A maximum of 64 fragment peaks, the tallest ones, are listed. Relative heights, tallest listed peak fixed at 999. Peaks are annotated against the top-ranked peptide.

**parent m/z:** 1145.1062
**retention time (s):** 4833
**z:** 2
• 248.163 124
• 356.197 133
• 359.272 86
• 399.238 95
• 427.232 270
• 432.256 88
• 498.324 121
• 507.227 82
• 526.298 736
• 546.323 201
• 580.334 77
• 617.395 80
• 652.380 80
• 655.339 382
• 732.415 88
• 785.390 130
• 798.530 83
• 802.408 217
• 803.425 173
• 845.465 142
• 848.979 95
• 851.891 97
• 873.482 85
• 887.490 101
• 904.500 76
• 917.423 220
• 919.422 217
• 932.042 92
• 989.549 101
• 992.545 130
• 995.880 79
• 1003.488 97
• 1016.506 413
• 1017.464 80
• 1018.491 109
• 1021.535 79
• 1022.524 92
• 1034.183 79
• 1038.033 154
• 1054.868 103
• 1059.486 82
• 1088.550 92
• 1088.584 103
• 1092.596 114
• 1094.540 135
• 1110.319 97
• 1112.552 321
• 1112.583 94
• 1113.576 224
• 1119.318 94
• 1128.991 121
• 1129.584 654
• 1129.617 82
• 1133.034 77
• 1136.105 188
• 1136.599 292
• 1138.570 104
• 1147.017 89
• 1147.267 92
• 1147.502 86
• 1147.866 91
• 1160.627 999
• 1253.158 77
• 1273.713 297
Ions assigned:
ion	m/z
y2	248.163
b3	356.197
a4	399.238
b4	427.232
b5	526.298
y5	546.323
b6	655.339
b7-NH3	785.390
b7	802.408
y8	845.465
b8	917.423
y9	992.545
b9	1016.506
y19-H2O 2+	1022.524
y20 2+	1088.584
b10-NH3	1112.552
b10	1129.584
prec-H2O 2+	1136.105
prec-NH3 2+	1136.599
y11	1160.627
y12	1273.713
Plausible peptides:
1. LNQAVEFDVLPAFDALGQLTK, 0.99
Mass error: -3.2 ppm
Cleavages seen: 13 of 20
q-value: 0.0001
Neutral mass: 2288.198 Da
Residues whose order the peaks leave open: N2-Q3, P11-A12, D14-L16, G17-L19, T20-K21

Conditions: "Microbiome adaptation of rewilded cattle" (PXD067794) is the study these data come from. The sample was prepared from Bos taurus. Sample details: material: feces; setting: rewilded free-ranging herd, forest and coastal foraging; extract: microbial cell protein, in-gel tryptic digest. Cleaved with trypsin. Mass spectrometer used: timsTOF Pro.